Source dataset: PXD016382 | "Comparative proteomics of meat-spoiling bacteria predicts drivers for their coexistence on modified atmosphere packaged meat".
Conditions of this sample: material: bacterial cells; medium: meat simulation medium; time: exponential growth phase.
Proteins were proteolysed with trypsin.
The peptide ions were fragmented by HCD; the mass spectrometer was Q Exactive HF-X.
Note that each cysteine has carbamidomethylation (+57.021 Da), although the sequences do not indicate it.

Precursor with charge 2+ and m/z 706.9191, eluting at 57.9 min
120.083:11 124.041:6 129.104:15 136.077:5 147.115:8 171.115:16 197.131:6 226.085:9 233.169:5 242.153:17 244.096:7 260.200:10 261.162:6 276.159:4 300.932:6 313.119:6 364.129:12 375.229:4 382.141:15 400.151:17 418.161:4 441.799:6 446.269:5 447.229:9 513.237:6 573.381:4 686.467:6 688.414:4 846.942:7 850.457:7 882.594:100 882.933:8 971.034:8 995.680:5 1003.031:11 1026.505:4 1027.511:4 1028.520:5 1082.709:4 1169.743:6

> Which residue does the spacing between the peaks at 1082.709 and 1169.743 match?
The interval measures 87.034 and matches serine (S), residue mass 87.032.

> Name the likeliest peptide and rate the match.
ENSSIPVILLTAR, probability 0.99

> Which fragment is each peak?
* 197.131 = internal-PV
* 226.085 = b2-H2O
* 244.096 = b2
* 313.119 = b3-H2O
* 400.151 = b4-H2O
* 418.161 = b4
* 441.799 = y8++
* 513.237 = b5-H2O
* 573.381 = y5
* 686.467 = y6
* 882.594 = y8
* 995.680 = y9
* 1082.709 = y10
* 1169.743 = y11

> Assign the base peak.
m/z 882.594 is labelled y8, which refers to the last 8 residues (PVILLTAR), charge 1+.

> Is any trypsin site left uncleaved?
It has none.

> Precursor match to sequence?
The calculated m/z is 706.9090, so the error is +14.3 ppm.